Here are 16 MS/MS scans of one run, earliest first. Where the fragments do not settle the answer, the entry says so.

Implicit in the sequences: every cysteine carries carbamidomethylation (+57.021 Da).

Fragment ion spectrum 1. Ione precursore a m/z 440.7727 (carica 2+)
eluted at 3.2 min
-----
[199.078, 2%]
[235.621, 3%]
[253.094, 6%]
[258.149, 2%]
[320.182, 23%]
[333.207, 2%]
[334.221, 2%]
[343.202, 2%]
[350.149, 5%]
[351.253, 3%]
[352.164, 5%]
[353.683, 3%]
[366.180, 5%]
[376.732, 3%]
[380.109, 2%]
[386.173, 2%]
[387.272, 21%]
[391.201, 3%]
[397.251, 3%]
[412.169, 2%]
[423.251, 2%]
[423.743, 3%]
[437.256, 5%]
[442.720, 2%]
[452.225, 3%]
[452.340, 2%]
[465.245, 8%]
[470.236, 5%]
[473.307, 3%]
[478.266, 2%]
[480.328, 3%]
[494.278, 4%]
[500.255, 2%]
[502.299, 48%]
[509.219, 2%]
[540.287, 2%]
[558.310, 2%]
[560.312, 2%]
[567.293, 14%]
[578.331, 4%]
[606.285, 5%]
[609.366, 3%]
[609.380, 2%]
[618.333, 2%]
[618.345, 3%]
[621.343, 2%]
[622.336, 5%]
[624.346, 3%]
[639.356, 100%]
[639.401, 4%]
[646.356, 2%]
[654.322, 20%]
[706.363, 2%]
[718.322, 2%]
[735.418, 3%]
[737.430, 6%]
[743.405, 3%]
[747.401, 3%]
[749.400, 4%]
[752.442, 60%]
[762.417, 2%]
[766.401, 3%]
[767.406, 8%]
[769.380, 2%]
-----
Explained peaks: 253.094 [internal-HD] | 320.182 [y5^2] | 351.253 [a3] | 352.164 [internal-HDV] | 366.180 [internal-LHD] | 387.272 [y3] | 465.245 [internal-LHDV] | 494.278 [b4] | 502.299 [y4] | 621.343 [y5-H2O] | 622.336 [y5-NH3] | 639.356 [y5] | 735.418 [y6-NH3] | 752.442 [y6]
Likeliest peptide: KLHDVIR (55%)

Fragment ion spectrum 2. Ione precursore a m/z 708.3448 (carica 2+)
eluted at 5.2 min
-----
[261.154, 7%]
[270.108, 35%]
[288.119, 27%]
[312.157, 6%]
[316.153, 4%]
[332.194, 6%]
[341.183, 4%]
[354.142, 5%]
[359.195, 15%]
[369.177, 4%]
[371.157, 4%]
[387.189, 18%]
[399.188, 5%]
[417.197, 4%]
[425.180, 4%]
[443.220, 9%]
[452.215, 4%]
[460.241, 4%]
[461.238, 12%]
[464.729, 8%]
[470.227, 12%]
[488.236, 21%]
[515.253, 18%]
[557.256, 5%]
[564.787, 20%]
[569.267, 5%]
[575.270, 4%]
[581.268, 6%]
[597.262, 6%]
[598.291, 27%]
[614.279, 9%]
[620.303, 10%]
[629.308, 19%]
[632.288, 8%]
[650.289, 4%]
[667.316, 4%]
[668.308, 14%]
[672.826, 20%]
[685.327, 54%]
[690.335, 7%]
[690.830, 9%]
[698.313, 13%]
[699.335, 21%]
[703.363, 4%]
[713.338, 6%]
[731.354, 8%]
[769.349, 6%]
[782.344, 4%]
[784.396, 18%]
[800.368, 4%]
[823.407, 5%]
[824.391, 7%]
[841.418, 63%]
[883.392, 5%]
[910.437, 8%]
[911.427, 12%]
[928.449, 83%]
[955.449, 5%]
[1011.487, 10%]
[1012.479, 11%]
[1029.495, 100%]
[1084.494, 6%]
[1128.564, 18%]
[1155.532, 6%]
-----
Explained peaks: 261.154 [y2] | 270.108 [internal-SEA-H2O] | 288.119 [internal-SEA] | 316.153 [b3] | 332.194 [y3] | 359.195 [a4] | 369.177 [b4-H2O] | 387.189 [b4] | 460.241 [a5] | 464.729 [y9^2] | 470.227 [b5-H2O] | 488.236 [b5] | 515.253 [y10^2] | 569.267 [b12-H2O^2] | 699.335 [precursor-H2O^2] | 910.437 [y9-H2O] | 911.427 [y9-NH3] | 928.449 [y9] | 1011.487 [y10-H2O] | 1012.479 [y10-NH3] | 1029.495 [y10] | 1084.494 [b11] | 1155.532 [b12]
Likeliest peptide: VSEATHAVSSDANK (55%)

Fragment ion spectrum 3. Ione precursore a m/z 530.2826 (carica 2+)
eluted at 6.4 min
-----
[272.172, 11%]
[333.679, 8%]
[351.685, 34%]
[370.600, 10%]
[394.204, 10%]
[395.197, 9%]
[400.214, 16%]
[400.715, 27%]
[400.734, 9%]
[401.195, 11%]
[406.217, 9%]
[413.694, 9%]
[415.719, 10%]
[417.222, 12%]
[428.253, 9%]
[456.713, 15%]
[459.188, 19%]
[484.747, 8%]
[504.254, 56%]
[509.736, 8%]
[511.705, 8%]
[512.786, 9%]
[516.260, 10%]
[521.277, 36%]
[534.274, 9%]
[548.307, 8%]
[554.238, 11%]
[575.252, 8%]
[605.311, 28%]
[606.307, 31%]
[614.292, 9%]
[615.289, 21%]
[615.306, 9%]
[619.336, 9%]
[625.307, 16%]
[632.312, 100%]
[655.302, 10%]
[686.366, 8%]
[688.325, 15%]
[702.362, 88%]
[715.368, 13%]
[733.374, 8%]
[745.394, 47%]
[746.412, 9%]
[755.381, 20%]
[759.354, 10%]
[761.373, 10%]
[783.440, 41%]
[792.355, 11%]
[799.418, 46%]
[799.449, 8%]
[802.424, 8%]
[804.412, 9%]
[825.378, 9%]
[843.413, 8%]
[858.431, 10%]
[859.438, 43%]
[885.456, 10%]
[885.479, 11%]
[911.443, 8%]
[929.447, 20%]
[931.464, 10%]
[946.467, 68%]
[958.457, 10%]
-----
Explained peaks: 417.222 [y3] | 428.253 [b4] | 504.254 [y4] | 521.277 [precursor-H2O^2] | 614.292 [y5-H2O] | 615.289 [y5-NH3] | 632.312 [y5] | 745.394 [y6] | 859.438 [y7] | 885.456 [b8] | 929.447 [y8-NH3] | 946.467 [y8]
Likeliest peptide: LSNLQSQNR (50%); or ISNIQSQNR (50%)

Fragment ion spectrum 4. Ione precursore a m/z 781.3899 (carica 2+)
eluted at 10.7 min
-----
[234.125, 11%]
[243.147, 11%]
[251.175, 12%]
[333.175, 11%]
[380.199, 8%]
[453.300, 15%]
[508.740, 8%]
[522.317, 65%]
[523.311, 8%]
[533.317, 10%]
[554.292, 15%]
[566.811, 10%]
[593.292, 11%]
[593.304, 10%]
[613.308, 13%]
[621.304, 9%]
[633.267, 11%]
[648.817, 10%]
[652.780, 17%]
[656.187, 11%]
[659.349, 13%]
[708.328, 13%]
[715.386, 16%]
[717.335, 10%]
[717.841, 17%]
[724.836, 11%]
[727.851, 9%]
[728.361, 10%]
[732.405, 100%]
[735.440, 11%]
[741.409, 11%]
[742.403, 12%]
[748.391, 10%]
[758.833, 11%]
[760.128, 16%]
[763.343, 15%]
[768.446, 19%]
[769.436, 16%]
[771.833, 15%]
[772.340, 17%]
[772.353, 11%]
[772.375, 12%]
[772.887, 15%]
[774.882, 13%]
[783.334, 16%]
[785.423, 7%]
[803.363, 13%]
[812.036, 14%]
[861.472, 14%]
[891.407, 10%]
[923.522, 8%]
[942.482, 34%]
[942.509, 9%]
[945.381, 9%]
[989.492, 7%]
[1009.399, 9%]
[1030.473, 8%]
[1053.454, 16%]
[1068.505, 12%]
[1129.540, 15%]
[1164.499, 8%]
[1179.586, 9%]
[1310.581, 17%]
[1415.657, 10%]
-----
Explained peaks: no assignments
Likeliest peptide: no peptide assigned

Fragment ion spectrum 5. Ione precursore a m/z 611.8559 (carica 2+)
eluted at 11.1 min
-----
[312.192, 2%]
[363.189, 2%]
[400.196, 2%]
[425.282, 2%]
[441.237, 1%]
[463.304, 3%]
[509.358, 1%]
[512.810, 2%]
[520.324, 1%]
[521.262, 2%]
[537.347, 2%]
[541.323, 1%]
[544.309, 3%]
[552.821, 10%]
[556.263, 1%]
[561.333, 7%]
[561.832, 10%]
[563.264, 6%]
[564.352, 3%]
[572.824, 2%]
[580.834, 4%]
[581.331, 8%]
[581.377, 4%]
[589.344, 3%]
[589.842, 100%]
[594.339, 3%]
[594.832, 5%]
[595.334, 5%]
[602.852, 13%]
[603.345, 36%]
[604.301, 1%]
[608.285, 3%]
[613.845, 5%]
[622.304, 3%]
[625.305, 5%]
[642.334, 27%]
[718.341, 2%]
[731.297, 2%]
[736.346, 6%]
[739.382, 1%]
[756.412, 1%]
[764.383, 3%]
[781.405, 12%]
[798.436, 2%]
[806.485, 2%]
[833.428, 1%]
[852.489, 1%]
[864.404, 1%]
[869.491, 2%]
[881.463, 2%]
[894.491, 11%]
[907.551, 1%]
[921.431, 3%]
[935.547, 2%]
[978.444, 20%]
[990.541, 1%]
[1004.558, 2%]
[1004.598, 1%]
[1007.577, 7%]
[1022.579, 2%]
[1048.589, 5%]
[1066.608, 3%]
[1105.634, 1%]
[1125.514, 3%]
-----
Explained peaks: 312.192 [b3] | 400.196 [y3-NH3] | 425.282 [b4] | 512.810 [y8^2] | 552.821 [y9-NH3^2] | 561.333 [y9^2] | 561.832 [y9^2+i] | 564.352 [b5-NH3] | 581.377 [b5] | 602.852 [precursor-H2O^2] | 603.345 [precursor-NH3^2] | 625.305 [y5-NH3] | 642.334 [y5] | 781.405 [y6-NH3] | 798.436 [y6] | 806.485 [b7] | 894.491 [y7-NH3] | 1007.577 [y8-NH3] | 1048.589 [b9]
Likeliest peptide: TPLLRPQQNR (98%)

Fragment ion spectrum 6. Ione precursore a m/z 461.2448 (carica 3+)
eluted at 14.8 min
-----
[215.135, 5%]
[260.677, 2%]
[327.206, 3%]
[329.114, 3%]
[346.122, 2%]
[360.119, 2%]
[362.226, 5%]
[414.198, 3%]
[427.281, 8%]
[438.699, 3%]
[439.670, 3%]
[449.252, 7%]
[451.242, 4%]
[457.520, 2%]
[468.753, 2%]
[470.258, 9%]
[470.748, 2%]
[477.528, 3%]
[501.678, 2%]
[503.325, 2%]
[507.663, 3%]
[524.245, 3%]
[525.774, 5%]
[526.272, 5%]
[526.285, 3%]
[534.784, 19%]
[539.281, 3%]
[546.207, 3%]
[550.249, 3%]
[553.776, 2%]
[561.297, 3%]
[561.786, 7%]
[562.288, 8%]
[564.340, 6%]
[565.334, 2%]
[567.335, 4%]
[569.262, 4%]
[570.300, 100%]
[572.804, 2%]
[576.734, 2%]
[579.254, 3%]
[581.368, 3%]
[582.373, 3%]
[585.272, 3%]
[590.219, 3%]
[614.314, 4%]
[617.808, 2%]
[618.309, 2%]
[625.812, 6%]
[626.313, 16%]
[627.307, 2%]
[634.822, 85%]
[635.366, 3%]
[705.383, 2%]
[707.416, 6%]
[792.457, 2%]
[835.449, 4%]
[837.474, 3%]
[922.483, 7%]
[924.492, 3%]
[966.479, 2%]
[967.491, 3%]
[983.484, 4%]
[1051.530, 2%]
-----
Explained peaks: no assignments
Likeliest peptide: no confident match

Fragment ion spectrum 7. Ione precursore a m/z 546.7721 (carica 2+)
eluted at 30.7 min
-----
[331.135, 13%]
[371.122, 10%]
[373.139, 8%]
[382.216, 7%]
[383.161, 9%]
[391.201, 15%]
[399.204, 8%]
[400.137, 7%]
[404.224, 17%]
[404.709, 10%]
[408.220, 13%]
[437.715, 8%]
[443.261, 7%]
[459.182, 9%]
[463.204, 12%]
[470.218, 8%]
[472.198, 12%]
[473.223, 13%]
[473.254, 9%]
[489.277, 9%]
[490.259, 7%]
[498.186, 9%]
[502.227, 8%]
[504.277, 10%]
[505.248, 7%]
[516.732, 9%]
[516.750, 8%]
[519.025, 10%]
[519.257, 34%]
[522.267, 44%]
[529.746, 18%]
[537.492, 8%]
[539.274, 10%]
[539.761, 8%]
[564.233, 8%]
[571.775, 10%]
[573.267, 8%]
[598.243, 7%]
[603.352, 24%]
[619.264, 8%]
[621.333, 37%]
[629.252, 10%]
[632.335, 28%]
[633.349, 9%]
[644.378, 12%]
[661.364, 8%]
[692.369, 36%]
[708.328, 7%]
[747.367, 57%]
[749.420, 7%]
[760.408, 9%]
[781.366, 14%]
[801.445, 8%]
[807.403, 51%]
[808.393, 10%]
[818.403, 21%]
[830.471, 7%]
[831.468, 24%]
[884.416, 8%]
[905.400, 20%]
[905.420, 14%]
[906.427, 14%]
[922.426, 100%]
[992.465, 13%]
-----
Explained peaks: 383.161 [b4-H2O] | 391.201 [y3-NH3] | 408.220 [y3] | 472.198 [b5] | 505.248 [y4-NH3] | 522.267 [y4] | 621.333 [y5] | 692.369 [y6] | 807.403 [y7] | 905.400 [y8-NH3] | 922.426 [y8]
Likeliest peptide: AVDDAVNNFK (98%)

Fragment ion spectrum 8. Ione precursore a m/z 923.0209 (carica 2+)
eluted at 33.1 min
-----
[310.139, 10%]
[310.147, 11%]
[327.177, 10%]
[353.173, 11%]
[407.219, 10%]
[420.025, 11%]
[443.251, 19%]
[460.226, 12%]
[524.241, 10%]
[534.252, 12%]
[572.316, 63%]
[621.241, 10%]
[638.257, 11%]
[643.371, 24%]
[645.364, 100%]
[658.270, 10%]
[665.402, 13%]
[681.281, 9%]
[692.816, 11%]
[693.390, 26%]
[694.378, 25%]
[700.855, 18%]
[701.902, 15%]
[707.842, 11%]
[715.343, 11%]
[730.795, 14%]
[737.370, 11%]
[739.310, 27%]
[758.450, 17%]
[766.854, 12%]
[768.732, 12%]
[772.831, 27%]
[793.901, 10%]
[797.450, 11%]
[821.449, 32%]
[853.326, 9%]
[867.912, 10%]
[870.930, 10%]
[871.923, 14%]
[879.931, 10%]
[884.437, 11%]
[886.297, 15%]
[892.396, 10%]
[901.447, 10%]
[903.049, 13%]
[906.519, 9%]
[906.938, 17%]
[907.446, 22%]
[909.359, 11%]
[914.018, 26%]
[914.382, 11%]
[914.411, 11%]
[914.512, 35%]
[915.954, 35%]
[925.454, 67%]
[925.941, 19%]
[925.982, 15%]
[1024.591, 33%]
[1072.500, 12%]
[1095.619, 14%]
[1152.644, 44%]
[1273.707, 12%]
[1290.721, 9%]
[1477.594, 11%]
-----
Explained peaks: 443.251 [b4] | 572.316 [y5] | 645.364 [y12^2] | 665.402 [a6] | 693.390 [b6] | 701.902 [y13^2] | 758.450 [y14^2] | 821.449 [b8] | 914.018 [precursor-H2O^2] | 914.512 [precursor-NH3^2] | 1024.591 [y9] | 1095.619 [y10] | 1152.644 [y11] | 1273.707 [b12]
Likeliest peptide: LSELIHGAPINKPVSNR (90%)

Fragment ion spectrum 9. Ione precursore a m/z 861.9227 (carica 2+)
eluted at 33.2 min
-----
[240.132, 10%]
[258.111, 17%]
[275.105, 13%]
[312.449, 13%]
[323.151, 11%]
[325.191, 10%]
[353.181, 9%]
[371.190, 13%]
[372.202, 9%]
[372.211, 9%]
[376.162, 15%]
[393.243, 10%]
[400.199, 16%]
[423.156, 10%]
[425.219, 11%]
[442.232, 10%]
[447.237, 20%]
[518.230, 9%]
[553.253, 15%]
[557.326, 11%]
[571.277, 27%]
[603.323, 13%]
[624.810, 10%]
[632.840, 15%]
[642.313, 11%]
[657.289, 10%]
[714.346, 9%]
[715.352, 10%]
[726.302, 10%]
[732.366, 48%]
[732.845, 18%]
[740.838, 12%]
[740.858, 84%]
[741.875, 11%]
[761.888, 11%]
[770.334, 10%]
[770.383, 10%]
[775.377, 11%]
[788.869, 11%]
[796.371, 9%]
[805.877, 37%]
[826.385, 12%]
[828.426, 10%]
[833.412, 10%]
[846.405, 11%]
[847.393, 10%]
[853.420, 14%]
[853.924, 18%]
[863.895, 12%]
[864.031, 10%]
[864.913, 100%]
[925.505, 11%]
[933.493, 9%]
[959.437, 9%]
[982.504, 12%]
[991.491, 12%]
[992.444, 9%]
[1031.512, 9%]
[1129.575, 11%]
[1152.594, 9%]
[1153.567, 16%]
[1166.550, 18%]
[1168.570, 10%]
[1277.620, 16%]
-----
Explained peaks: 353.181 [b3-H2O] | 371.190 [b3] | 400.199 [internal-VNW] | 442.232 [b4] | 447.237 [y3] | 553.253 [b5-H2O] | 571.277 [b5] | 603.323 [y5] | 714.346 [y6-H2O] | 715.352 [y6-NH3] | 732.366 [y6] | 740.858 [y12^2] | 788.869 [b13^2] | 796.371 [y13-H2O^2] | 853.420 [precursor-NH3^2] | 853.924 [precursor-NH3^2+i] | 991.491 [b8]
Likeliest peptide: LEQAEYEKEGVNWK (90%)

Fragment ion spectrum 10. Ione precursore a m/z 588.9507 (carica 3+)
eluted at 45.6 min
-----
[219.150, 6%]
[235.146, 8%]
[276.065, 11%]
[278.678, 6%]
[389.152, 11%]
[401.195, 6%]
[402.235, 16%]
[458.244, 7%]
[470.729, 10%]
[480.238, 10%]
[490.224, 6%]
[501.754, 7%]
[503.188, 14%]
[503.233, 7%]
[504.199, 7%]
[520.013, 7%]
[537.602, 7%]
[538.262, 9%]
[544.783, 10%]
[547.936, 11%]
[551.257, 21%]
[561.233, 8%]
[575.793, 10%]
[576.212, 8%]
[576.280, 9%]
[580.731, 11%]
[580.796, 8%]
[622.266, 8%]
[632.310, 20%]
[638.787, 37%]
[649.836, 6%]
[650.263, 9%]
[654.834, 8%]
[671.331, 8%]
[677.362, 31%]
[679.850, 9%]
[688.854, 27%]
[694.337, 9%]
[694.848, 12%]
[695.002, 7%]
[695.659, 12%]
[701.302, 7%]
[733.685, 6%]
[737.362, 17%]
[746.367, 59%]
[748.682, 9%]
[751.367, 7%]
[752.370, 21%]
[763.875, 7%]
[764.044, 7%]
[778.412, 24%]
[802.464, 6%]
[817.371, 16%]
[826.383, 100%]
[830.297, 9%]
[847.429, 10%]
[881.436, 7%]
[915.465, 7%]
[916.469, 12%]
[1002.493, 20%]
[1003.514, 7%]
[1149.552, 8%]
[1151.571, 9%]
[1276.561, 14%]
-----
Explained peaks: no assignments
Likeliest peptide: no peptide assigned

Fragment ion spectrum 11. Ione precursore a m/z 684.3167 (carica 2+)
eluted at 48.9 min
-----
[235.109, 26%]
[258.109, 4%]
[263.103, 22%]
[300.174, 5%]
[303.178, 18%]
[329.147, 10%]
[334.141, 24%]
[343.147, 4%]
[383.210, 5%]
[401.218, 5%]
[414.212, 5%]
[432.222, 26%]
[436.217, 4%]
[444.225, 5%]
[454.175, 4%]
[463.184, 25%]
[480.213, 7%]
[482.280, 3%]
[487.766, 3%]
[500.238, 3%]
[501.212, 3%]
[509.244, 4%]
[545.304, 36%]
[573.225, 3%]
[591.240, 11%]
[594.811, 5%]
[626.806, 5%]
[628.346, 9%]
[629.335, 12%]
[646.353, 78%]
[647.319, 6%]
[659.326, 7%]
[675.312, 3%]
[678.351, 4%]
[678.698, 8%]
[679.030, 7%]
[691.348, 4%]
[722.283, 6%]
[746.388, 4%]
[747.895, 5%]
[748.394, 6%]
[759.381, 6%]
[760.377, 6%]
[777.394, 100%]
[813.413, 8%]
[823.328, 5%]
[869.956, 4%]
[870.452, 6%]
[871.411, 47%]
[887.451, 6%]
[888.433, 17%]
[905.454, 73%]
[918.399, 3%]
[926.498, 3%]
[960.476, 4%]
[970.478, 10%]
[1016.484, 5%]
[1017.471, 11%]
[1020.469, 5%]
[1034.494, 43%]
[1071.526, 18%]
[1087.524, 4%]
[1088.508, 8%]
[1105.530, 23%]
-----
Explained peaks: no assignments
Likeliest peptide: none found

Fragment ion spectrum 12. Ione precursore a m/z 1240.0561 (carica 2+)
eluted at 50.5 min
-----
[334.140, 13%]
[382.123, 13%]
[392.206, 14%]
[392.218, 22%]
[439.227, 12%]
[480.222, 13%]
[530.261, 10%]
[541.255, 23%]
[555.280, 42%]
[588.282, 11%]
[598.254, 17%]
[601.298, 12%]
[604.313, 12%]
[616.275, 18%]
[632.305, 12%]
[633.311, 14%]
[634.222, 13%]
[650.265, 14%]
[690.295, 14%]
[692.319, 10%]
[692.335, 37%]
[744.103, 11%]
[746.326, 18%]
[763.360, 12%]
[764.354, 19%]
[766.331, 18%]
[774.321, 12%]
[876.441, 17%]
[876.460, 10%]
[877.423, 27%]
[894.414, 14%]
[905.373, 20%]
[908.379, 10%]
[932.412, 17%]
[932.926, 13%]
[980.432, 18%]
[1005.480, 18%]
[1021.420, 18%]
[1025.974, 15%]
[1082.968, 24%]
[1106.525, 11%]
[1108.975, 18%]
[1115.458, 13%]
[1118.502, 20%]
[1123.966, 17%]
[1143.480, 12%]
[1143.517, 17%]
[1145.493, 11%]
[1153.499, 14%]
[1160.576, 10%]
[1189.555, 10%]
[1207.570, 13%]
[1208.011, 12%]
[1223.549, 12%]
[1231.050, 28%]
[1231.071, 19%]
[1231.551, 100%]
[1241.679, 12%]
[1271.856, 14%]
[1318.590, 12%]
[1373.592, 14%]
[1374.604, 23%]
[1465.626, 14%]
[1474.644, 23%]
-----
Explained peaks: no assignments
Likeliest peptide: no confident match

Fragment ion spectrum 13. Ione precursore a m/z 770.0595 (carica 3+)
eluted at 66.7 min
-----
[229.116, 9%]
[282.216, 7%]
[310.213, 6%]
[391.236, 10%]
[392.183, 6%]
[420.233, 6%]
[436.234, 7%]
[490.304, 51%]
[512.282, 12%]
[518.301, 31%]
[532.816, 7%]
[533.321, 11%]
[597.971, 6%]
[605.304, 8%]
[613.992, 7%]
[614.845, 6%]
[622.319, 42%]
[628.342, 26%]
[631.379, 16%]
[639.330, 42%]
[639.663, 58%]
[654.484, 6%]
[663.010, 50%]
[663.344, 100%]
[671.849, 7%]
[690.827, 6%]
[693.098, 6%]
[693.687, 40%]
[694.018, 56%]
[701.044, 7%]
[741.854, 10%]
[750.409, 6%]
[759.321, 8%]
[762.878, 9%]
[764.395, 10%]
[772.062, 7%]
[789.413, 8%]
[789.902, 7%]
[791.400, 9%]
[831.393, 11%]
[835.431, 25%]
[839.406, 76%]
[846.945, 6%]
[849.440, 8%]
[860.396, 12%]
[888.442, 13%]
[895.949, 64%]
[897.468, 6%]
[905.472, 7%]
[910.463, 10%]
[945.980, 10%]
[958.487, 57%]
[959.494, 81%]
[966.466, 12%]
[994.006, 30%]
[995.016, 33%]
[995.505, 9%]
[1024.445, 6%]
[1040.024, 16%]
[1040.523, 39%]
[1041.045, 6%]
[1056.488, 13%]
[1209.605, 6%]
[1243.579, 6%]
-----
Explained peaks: 310.213 [internal-IPV] | 490.304 [a5] | 518.301 [b5] | 605.304 [y5-NH3] | 614.845 [b11^2] | 622.319 [y5] | 631.379 [b6] | 663.010 [y18^3] | 663.344 [b12-NH3^2] | 671.849 [b12^2] | 690.827 [y12^2] | 764.395 [precursor-NH3^3] | 835.431 [y8] | 839.406 [y15^2] | 895.949 [y16^2] | 966.466 [y9] | 994.006 [y18^2] | 1243.579 [y11]
Likeliest peptide: (pyro)-QPIPVLPTVHYNMGGVPTNYK (90%)

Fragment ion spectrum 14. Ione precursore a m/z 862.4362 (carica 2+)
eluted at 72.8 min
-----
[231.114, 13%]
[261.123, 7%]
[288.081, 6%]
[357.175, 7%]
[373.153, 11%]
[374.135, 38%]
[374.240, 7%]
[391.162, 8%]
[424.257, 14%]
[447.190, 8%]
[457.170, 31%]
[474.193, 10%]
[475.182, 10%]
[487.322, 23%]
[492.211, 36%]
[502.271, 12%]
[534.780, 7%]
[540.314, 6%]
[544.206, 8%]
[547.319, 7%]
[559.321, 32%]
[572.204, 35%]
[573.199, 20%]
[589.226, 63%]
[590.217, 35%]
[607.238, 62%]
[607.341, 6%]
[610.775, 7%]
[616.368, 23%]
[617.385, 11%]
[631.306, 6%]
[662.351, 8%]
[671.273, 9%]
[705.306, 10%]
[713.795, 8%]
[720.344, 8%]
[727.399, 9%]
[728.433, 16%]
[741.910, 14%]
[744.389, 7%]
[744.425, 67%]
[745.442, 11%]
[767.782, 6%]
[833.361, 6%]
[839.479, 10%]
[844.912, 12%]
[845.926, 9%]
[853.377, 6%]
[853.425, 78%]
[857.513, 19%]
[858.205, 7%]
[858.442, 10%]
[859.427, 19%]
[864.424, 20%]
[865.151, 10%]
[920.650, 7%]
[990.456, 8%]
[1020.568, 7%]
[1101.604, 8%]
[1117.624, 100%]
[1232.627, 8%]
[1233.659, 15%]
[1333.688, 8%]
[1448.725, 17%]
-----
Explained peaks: 357.175 [internal-ELN] | 373.153 [b3-H2O] | 374.135 [b3-NH3] | 374.240 [y3] | 391.162 [b3] | 475.182 [b4-NH3] | 487.322 [y4] | 492.211 [b4] | 589.226 [b5-H2O] | 590.217 [b5-NH3] | 607.238 [b5] | 610.775 [b10-NH3^2] | 616.368 [y5]
Likeliest peptide: QFDTDPYLKELNIK (65%)

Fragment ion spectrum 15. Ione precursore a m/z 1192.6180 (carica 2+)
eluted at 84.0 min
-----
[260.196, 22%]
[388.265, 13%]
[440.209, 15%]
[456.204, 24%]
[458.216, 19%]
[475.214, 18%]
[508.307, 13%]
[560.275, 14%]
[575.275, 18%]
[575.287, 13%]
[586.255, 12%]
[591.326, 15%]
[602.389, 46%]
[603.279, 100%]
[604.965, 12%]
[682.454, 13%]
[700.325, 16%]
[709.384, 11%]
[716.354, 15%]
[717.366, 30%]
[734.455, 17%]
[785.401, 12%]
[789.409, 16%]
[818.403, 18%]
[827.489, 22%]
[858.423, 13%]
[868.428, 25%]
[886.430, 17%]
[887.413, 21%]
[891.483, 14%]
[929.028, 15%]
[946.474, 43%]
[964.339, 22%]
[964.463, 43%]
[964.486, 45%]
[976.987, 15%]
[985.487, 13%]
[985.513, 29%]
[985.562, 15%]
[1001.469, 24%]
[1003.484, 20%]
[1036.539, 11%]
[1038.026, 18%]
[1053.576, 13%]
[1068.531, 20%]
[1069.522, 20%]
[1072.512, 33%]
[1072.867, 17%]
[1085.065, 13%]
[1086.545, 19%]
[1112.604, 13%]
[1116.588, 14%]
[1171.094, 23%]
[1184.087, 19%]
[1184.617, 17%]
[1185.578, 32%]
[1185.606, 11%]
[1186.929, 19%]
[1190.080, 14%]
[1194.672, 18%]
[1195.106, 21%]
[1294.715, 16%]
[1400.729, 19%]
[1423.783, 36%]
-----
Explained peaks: 456.204 [b4] | 508.307 [y4] | 586.255 [b5-NH3] | 603.279 [b5] | 700.325 [b6] | 785.401 [y6] | 868.428 [b8-H2O] | 886.430 [b8] | 891.483 [y16^2] | 985.487 [b9] | 1001.469 [y8] | 1068.531 [b10-H2O] | 1069.522 [b10-NH3] | 1072.512 [y9] | 1085.065 [y19-NH3^2] | 1086.545 [b10] | 1184.087 [precursor-NH3^2] | 1185.606 [y10] | 1294.715 [b12-H2O]
Likeliest peptide: TPEQFPSVVTLLAESYNPHVR (99%)

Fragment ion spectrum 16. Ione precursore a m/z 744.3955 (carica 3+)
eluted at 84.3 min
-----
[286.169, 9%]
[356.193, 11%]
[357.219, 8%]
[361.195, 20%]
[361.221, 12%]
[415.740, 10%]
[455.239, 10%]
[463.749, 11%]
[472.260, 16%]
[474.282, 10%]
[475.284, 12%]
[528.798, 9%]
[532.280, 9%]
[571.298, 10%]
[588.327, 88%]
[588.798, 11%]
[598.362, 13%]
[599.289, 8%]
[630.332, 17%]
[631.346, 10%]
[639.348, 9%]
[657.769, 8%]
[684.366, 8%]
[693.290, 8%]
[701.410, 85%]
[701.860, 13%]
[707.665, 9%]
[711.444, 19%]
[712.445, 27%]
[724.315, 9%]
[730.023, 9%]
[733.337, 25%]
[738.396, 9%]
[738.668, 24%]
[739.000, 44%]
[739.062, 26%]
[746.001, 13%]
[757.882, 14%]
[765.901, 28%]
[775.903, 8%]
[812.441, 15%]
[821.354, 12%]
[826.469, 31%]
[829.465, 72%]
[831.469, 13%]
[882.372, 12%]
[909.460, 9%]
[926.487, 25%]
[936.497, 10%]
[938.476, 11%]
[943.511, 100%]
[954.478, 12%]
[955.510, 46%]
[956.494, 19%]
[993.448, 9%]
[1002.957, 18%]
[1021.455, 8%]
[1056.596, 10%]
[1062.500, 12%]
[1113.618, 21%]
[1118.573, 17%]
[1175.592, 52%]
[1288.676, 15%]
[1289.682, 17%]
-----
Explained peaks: no assignments
Likeliest peptide: no confident match

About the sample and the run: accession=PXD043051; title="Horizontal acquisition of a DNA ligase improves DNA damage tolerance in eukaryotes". Derived from Adineta vaga. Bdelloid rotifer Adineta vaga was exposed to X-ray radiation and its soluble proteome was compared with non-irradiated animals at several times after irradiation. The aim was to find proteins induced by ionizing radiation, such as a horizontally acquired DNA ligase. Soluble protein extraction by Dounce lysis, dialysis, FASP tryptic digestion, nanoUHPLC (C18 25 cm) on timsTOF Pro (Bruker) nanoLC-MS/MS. The peptides come from proteins digested with trypsin. The mass spectrometer used for acquisition was timsTOF Pro.